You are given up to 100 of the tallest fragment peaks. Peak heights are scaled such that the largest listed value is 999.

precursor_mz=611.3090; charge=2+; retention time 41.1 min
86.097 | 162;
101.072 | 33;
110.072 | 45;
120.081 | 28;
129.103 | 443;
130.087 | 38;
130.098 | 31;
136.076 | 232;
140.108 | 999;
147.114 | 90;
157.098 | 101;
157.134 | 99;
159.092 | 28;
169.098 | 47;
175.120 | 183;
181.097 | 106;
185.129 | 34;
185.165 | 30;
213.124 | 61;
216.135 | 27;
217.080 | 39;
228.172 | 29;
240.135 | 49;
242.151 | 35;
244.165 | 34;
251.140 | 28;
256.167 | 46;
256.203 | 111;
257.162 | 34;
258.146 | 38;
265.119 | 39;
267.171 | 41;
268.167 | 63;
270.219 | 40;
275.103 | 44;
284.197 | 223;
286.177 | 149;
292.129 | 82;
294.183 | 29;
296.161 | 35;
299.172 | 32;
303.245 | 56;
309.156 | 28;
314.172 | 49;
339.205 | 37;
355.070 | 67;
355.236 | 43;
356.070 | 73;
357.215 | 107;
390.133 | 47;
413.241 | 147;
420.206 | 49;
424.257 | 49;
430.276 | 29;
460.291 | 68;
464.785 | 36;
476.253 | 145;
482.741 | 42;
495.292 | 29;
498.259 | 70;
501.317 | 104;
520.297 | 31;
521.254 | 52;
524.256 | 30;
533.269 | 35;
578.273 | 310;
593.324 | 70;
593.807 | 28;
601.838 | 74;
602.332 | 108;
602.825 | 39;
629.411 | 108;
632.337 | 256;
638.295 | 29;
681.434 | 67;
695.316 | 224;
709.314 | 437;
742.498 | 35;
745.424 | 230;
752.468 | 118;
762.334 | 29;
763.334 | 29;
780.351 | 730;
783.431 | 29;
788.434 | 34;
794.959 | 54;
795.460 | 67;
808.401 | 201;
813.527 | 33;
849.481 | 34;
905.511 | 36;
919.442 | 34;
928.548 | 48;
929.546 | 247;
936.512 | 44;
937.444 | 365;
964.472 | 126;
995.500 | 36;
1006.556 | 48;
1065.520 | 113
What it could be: {"GVTK[+56.0262]AMGTMNR": "probable, 90%"}
Molecular formula: C49H88N16O16S2
Matched intensity: 30%
Cleavages seen: 8 of 10
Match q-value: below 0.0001
Protein match: Charged multivesicular body protein 2a (CHMP2A, O43633)
Neutral mass: 1220.603 Da
Residues the ladder does not order: G1-V2, M9-N10
Peak identities: a2 (129.103), b2 (157.098), y1 (175.120), b3-18 (240.135), b3 (258.146), int(TK[+56.0262]A-18) (339.205), int(TK[+56.0262]A) (357.215), y3 (420.206), b4-18 (424.257), y8(2+) (482.741), b5-18 (495.292), y4 (521.254), b10(2+) (524.256), y9(2+) (533.269), y5 (578.273), y6 (709.314), y7-18 (762.334), y7 (780.351), y8 (964.472), y9 (1065.520)

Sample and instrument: Organism: Homo sapiens. The sample: strain: U2OS; material: cells (histone gel bands from total extract). Digested with trypsin. Acquisition details: instrument Q Exactive HF, fragmentation HCD.